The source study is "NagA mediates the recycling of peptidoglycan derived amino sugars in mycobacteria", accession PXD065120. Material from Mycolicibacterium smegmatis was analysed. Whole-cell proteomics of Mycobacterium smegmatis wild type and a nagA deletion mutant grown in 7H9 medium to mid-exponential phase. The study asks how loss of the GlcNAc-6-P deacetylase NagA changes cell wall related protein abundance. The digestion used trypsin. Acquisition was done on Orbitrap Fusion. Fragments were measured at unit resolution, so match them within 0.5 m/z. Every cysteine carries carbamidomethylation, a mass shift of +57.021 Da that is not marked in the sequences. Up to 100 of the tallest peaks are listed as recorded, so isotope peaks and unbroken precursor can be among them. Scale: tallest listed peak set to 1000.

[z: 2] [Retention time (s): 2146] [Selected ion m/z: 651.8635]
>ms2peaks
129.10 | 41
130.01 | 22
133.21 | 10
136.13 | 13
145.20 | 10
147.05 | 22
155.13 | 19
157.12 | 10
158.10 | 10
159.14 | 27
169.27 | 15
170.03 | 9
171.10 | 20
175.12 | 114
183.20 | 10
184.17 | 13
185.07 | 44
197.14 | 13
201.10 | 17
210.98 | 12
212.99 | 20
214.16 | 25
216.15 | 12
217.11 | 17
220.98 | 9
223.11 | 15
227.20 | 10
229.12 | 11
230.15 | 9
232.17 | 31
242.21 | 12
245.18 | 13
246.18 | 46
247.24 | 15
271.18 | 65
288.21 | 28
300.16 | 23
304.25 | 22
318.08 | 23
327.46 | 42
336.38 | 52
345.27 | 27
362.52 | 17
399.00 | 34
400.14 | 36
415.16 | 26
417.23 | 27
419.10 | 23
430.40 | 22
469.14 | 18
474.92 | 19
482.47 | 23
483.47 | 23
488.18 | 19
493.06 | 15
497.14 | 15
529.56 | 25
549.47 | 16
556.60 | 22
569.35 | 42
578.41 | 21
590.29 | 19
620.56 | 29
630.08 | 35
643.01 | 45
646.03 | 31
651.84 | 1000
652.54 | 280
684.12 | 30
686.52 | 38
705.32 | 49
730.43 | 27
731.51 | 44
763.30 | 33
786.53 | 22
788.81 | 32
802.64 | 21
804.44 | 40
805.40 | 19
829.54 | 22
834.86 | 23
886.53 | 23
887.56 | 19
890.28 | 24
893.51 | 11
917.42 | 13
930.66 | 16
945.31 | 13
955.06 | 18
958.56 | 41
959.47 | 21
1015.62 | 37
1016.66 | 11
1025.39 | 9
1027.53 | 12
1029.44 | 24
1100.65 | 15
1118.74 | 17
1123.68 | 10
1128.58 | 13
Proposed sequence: MRETVIVEAVR
Match confidence: 99%
Modified residues: none
Cleavages seen: 8 of 10
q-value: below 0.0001
Source protein: Acyl-CoA dehydrogenase (MSMEG_4833, A0R1Q1)
Protein's organism: Mycolicibacterium smegmatis
Measured neutral mass: 1301.712 Da
Annotated peaks: 175.12 is y1 | 345.27 is y3 | 686.52 is y6 | 886.53 is y8 | 1015.62 is y9 | 288.21 is b2 | 417.23 is b3 | 730.43 is b6 | 829.54 is b7 | 958.56 is b8 | 1029.44 is b9 | 1128.58 is b10 | 157.12 is y1-H2O | 158.10 is y1-NH3 | 271.18 is b2-NH3 | 400.14 is b3-NH3 | 643.01 is p-H2O 2+ | 959.47 is b8 isotope | 1016.66 is y9 isotope